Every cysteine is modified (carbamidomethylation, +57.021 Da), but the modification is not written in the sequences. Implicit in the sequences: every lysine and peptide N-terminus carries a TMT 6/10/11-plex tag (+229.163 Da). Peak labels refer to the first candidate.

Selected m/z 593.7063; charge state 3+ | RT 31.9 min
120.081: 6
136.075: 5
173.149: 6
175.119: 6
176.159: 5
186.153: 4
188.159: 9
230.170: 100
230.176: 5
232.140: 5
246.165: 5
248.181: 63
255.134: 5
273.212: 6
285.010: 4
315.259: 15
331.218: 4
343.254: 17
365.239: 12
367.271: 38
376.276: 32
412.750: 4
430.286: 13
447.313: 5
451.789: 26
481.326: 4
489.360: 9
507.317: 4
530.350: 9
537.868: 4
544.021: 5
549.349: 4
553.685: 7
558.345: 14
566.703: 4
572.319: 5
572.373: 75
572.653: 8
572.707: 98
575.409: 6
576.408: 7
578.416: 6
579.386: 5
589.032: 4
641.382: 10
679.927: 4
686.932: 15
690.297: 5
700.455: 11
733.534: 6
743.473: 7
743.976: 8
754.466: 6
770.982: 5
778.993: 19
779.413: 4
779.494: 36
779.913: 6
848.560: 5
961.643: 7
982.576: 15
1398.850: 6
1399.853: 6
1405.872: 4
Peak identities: y(1) = 376.276, y(2) = 733.534, y(2)^2 = 367.271, y(3) = 848.560, y(4) = 961.643, y(4)^2 = 481.326, y(5)^2 = 537.868, b(1) = 343.254, b(2) = 430.286, b(3) = 558.345, b(4)-CH4SO = 641.382, b(5)-CH4SO = 754.466, b(7)-CH4SO = 982.576, a(1) = 315.259, a(3) = 530.350, p-CH4SO^3 = 572.373, tag ion = 230.170, p-CH4SO^3 iso1 = 572.707
Best candidate: LSQM(ox)ILDKK
Confidence: confident
Mods: oxidation on M4 | Formula: C71[13C]12H146N15[15N]3O21S | Monoisotopic mass: 1778.0944 Da | Error: +1.5 ppm | Share of listed intensity explained: 54% | Bonds covered: 8 of 8 | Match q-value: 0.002

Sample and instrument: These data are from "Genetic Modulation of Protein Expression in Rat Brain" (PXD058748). The sample was prepared from Rattus norvegicus. Recorded for this sample: material: whole brain. Digestion of the proteins employed trypsin. The peptide ions were fragmented by HCD; the mass spectrometer was Orbitrap Fusion.